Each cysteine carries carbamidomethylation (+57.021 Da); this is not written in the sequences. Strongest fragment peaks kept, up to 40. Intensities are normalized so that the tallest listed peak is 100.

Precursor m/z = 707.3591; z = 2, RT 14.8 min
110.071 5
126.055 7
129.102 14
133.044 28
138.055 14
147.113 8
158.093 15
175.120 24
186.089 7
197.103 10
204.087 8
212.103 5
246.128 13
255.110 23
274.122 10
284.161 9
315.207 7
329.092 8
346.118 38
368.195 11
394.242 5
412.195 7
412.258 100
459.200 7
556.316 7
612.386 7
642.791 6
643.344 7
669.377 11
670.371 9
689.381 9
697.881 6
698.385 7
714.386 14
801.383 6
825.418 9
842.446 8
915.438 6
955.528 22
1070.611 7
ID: NACILQASGSPPAK
Confidence in the match: 99%
Molecular formula: C59H100N18O20S
Calculated monoisotopic mass: 1412.7082 Da
Matched intensity: 63%
Bond coverage: 11 of 13
Taxon: Homo sapiens
Order taken from the database: N1-A2, P12-A13
What each peak is: 147.11 y1 +K; 315.21 y3 +PA; 412.26 y4 +P; 556.32 y6 +GS; 643.34 y7 +S; 714.39 y8 +A; 842.45 y9 +Q; 955.53 y10 +L; 186.09 b2 +NA; 346.12 b3 +C; 459.20 b4 +I; 915.44 b9; 129.10 y1-H2O; 825.42 y9-NH3; 329.09 b3-NH3; 158.09 a2; 246.13 CI-CO internal; 274.12 CI internal; 133.04 imm C(cam)

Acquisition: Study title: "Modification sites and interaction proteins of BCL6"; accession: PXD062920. The origin of the sample is Homo sapiens. Sample conditions: material: BCL6 immunocomplex gel band; extract: BCL6 immunoprecipitation, in-gel trypsin digest; treatment: bait: BCL6. The peptides come from proteins digested with trypsin. Fragmentation was carried out by HCD, with Orbitrap Fusion Lumos as the instrument.